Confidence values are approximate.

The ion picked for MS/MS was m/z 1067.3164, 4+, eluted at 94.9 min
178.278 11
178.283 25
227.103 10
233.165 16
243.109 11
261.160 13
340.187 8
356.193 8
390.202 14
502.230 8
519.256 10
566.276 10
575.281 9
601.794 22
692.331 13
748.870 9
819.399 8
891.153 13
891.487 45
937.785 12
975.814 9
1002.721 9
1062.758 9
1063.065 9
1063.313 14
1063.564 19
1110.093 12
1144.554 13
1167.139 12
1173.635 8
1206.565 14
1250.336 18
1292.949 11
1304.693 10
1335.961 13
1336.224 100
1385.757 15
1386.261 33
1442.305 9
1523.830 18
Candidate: AGNLYTQAASATAYLVPEILSIEEDKLQQFILEKEELK (strong)
Elemental formula: C193H309N45O63; Precursor mass error: +0.1 ppm; Backbone bonds with an ion: 11 of 37; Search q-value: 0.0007; Protein: Oligopeptidase PepF (pepF, O31605); Species: Bacillus subtilis; Order not shown by the fragments: A1-N3, T6-Q7, A9-A13, P17-L20, S21-K34, E35-K38
Matched peaks: 1110.093 y(18)²⁺; 1336.224 y(22)²⁺; 891.153 y(22)³⁺; 1385.757 y(23)²⁺ +V; 1442.305 y(24)²⁺ +L; 1523.830 y(25)²⁺ +Y; 1173.635 y(31)³⁺; 243.109 b(3) +AGN; 356.193 b(4) +L; 519.256 b(5) +Y; 819.399 b(8) +TQA; 1250.336 b(34)³⁺; 502.230 b(5)-NH3; 1063.065 prec-NH3⁴⁺; 340.187 internal PEI; 1063.313 prec-NH3⁴⁺ M+1; 1063.564 prec-NH3⁴⁺ M+2; 1386.261 y(23)²⁺ M+1

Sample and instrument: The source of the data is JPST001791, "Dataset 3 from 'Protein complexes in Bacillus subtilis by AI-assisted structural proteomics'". Sample: Bacillus subtilis subsp. subtilis str. 168. Experimental condition: strain: 168; material: cells, soluble proteome; treatment: in-cell crosslinking with DSSO; extract: crosslinked peptides enriched by cation exchange and size exclusion chromatography. Digestion of the proteins employed trypsin. Instrument = Orbitrap Fusion Lumos.